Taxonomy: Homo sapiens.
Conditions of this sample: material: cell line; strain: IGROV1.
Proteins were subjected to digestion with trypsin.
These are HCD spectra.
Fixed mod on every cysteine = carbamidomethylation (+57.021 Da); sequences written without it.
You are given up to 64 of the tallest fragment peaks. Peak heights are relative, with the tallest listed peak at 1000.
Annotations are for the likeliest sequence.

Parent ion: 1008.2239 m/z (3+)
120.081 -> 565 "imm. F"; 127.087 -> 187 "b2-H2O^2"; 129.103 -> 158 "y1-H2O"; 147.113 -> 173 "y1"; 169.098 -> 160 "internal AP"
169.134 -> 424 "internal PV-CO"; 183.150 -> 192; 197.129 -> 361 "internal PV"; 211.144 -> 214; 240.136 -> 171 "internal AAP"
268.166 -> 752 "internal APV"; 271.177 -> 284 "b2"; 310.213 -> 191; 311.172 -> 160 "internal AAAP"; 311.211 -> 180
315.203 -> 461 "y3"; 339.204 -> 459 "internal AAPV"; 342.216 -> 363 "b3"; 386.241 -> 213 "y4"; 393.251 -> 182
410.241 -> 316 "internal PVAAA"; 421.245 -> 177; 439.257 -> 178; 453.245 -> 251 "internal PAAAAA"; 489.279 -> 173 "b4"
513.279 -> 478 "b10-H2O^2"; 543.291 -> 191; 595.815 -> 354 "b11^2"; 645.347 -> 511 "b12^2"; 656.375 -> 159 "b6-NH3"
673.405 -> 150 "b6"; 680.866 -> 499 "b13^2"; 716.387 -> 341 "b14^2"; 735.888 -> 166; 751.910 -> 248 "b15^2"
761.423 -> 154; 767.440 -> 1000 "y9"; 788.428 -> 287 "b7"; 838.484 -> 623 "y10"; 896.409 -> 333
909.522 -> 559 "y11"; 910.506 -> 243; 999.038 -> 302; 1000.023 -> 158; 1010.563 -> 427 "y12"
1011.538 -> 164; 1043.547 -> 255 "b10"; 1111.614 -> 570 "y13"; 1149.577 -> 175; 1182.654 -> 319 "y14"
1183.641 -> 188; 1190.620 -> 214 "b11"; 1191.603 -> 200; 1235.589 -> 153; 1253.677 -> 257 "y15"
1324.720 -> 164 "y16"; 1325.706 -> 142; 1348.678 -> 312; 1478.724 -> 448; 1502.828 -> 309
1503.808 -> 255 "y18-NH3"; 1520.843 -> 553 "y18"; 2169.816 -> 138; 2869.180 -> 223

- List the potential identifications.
  (carb)-VKAFLADPSAFVAAAPVAAATTAAPAAAAAPAK
Certainty: confident, 99%

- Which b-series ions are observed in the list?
  b2, b3, b4, b6, b7, b10, b11, b12, b13, b14 and b15.